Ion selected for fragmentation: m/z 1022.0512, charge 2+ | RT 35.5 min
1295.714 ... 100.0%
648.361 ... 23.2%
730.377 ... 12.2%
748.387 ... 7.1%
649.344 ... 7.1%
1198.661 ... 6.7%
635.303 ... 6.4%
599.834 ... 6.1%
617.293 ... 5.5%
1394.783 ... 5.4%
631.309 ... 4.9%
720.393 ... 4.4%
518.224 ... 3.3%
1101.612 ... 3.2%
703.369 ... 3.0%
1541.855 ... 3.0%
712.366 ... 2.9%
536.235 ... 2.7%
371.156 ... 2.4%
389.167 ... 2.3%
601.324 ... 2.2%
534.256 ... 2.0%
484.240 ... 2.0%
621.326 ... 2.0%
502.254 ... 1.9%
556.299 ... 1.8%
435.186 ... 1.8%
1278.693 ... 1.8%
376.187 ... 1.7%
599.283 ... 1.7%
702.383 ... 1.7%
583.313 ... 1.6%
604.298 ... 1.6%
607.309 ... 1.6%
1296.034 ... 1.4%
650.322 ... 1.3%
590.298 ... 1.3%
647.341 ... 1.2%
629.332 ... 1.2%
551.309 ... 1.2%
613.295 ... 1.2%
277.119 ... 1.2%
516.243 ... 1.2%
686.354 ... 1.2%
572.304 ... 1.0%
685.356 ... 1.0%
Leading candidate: LTGTEFVPPPATTAMGALLR
How sure: very likely, 90%
Modifications: none; Chemical formula: C92H151N23O27S; Precursor error: +0.4 ppm; Backbone bonds with an ion: 5 of 19; Measured neutral mass: 2042.088 Da; Residues the ladder does not order: L1-E5, P10-R20
Annotated peaks:
  277.119 int. EF
  376.187 int. EFV
  389.167 int. TGTE
  435.186 int. GTEF
  484.240 b5-H2O
  502.254 b5
  551.309 y11++
  599.834 y12++
  631.309 b6-H2O
  648.361 y13++
  720.393 a7
  730.377 b7-H2O
  748.387 b7
  1101.612 y11
  1198.661 y12
  1278.693 y13-NH3
  1295.714 y13
  1394.783 y14
  1541.855 y15

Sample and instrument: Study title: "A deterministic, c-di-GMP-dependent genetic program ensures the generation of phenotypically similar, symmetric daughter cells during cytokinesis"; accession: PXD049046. Organism: Myxococcus xanthus. Conditions of this sample: material: cells; treatment: biotin 100 µM and cephalexin 35 µg/ml; time: 4 h; medium: 1% CTT liquid medium; extract: streptavidin enrichment of biotinylated proteins, on-bead tryptic digest. enzyme=trypsin. Instrument used: Orbitrap Exploris 480. Fragmentation used: HCD.